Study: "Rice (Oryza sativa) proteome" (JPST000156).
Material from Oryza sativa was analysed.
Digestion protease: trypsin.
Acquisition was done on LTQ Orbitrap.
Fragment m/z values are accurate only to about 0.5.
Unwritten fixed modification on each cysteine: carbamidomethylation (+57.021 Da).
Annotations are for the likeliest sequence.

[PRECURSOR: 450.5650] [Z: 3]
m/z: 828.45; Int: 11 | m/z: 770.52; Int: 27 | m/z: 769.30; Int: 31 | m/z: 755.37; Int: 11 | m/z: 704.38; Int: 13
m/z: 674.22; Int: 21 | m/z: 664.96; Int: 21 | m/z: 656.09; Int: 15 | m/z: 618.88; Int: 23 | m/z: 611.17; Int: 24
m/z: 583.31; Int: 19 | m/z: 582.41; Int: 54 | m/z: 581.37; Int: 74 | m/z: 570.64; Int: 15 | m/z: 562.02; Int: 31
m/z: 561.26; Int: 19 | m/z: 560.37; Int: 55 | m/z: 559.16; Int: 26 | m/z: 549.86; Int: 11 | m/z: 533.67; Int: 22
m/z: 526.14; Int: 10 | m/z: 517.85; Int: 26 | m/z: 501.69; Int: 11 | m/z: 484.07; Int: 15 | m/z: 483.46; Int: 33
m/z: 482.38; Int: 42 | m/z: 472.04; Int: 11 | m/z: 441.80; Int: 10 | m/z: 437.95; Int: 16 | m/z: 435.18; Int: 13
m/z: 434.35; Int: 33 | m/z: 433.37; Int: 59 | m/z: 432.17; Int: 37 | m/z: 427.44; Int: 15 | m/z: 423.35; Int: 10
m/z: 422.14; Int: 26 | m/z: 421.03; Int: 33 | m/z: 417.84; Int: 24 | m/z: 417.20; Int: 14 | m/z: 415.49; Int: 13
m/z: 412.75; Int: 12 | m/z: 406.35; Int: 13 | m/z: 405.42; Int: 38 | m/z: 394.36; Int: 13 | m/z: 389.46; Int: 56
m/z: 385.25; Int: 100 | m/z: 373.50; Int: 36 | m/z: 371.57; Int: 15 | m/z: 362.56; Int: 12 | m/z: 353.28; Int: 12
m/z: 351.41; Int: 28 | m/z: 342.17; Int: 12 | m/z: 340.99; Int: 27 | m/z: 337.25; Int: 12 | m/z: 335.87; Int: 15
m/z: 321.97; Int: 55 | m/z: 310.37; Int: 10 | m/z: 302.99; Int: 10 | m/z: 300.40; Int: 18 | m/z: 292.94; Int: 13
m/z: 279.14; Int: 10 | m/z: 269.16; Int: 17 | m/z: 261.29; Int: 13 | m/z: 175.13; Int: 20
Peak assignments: {"y1": 175.13, "y2": 321.97, "y4": 581.37, "y5^2": 340.99, "y10^2": 618.88, "b6^2": 335.87, "b7": 769.30, "b3 or b7^2": 385.25, "y3 or b4": 482.38}
Shortlist:
#1 IDRPMGVVCFR	confident
Modified residues: only the fixed ones | Elemental formula: C58H96N18O15S2 | Theoretical neutral mass: 1348.6744 Da | Matched intensity: 25% | Cleavages seen: 5 of 10 | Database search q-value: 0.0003